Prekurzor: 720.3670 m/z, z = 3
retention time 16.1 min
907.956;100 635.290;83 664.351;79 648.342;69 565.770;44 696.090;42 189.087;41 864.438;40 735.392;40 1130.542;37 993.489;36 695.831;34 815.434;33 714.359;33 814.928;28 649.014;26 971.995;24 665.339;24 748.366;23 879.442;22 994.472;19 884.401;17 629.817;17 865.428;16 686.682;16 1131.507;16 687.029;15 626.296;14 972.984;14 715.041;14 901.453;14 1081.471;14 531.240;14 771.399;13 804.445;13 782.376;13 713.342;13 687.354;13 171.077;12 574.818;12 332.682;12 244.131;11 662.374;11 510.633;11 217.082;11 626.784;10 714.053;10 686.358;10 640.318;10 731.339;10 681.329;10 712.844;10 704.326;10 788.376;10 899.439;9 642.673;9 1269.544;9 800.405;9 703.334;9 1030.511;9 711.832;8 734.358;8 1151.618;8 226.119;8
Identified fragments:
m/z 664.351: y6
m/z 332.682: y6(2+)
m/z 735.392: y7
m/z 864.438: y8
m/z 993.489: y9
m/z 1130.542: y10
m/z 565.770: y10(2+)
m/z 629.817: y11(2+)
m/z 686.358: y12(2+)
m/z 771.399: y14(2+)
m/z 814.928: y15(2+)
m/z 879.442: y16(2+)
m/z 907.956: y17(2+)
m/z 686.682: y19(3+)
m/z 217.082: b2
m/z 531.240: b5
m/z 788.376: b8
m/z 901.453: b9
m/z 648.342: b12(2+)
m/z 712.844: b13(2+)
m/z 748.366: b14(2+)
m/z 971.995: b18(2+)
m/z 899.439: y17-NH3(2+)
m/z 713.342: b7-H2O
m/z 574.818: b11-H2O(2+)
m/z 189.087: a2
m/z 714.359: precursor-H2O(3+)
m/z 226.119: int(APG)
m/z 244.131: int(DK)
m/z 815.434: y15(2+) isotope
Hits:
- TDKGESLGIKHEEAPGHRPT, almost certain
Precursor error: +1.1 ppm | Backbone bonds with an ion: 14 of 19 | Species: Homo sapiens | Observed mass: 2158.079 Da

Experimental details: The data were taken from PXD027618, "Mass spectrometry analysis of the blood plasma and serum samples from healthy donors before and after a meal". This sample is of Homo sapiens origin. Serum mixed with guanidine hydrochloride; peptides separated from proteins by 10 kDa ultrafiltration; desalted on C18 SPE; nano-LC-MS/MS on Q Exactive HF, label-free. The sample: material: blood serum; clinical group: healthy; extract: endogenous peptides (below 10 kDa ultrafiltrate, C18 desalted). Take into account that no protease digestion was applied to these peptides. Mass spectrometer: Q Exactive HF.